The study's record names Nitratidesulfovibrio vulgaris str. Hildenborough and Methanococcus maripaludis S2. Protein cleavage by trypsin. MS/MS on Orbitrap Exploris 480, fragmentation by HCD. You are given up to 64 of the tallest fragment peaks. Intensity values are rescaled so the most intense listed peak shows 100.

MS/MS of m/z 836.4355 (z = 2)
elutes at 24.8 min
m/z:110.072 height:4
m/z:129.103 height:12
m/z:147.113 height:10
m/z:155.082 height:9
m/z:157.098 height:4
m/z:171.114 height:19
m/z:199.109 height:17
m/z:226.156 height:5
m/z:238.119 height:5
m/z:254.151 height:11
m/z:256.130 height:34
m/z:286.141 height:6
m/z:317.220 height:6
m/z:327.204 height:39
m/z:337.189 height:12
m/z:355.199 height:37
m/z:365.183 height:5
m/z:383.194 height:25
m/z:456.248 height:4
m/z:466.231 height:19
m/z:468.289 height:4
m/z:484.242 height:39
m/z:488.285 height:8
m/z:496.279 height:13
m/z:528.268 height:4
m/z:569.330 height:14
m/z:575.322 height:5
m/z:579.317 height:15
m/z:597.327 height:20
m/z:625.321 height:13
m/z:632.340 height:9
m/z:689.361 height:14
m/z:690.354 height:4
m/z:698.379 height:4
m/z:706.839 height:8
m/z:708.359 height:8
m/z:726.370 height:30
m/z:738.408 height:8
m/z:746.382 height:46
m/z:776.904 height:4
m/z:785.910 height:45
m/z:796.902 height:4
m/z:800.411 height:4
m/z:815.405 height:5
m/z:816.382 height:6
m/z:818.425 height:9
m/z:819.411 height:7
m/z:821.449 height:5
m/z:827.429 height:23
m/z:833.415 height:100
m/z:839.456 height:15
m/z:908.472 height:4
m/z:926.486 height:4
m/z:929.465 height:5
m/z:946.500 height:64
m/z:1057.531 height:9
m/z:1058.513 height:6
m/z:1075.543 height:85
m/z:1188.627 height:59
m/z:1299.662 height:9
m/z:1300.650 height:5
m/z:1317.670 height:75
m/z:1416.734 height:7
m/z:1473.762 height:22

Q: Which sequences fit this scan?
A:
  TPGVEIEISGGGSGNGIK (prob. 0.99)

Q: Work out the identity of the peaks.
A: 833.415 y10, 1075.543 y12, 1317.670 y14, 946.500 y11, 1188.627 y13, 746.382 y9, 785.910 y17^2+, 484.242 b5, 327.204 a4, 355.199 b4, 256.130 b3, 726.370 b7, 383.194 int PGVE, 827.429 p-H2O^2+, 1473.762 y16, 597.327 b6, 171.114 a2, 466.231 b5-H2O, 199.109 b2, 839.456 b8, 579.317 b6-H2O, 689.361 y8, 569.330 a6, 496.279 int PGVEI, 625.321 int PGVEIE, 337.189 b4-H2O, 129.103 y1-H2O, 254.151 int PGV, 147.113 y1, 1057.531 y12-H2O, 1299.662 y14-H2O, 632.340 y7, 155.082 int PG, 708.359 b7-H2O, 488.285 y5, 1416.734 y15, 317.220 y3, 816.382 y10-NH3, 1058.513 y12-NH3, 286.141 int GVE, 238.119 b3-H2O, 1300.650 y14-NH3, 929.465 y11-NH3, 575.322 y6, 821.449 b8-H2O, 815.405 y10-H2O, 365.183 y9-NH3^2+, 456.248 a5, 776.904 y17-H2O^2+, 908.472 b9-H2O, 926.486 b9, 698.379 a7, 157.098 int GV

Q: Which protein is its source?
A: Phosphate-binding protein (pstS, Q728X5, Nitratidesulfovibrio vulgaris), residues 49 to 66.